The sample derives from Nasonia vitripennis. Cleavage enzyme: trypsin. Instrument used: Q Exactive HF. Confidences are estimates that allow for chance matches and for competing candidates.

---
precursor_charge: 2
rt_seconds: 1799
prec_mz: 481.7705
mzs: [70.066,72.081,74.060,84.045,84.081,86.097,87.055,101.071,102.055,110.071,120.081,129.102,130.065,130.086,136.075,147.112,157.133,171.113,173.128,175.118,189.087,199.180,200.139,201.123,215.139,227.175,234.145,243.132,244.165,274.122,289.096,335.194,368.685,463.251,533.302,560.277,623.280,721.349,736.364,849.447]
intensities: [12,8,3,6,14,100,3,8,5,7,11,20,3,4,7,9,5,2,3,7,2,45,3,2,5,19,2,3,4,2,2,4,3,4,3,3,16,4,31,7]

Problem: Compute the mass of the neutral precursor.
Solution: 961.526 Da, obtained as 2 × (m/z − 1.00728).

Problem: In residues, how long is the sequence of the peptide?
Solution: 8 residues long.

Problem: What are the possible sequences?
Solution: ILLC(+57.02)QTSK
Conf.: almost certain
Competing matches: n/a

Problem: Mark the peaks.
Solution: T immonium 74.06, Q-NH3 immonium 84.05, K-NH3 immonium 84.08, L/I immonium 86.10, Q immonium 101.07, y1-H2O 129.10, y1-NH3 130.09, y1 147.11, int(TS) 189.09, a2 199.18, b2 227.18, y2 234.15, int(LC(+57.02)) 274.12, int(C(+57.02)Q) 289.10, y3 335.19, y6²⁺ 368.69, y4 463.25, y5 623.28, y6 736.36, y7 849.45

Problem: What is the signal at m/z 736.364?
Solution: The peak at m/z 736.364 comes from y6, that is, the last 6 residues (LCQTSK), charge 1+.

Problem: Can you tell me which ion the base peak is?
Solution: m/z 86.097 is due to L/I immonium, that is, the immonium ion of leucine or isoleucine.

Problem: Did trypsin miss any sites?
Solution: There are none.

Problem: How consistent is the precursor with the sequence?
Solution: Since the calculated m/z is 481.7706, the error works out to -0.2 ppm.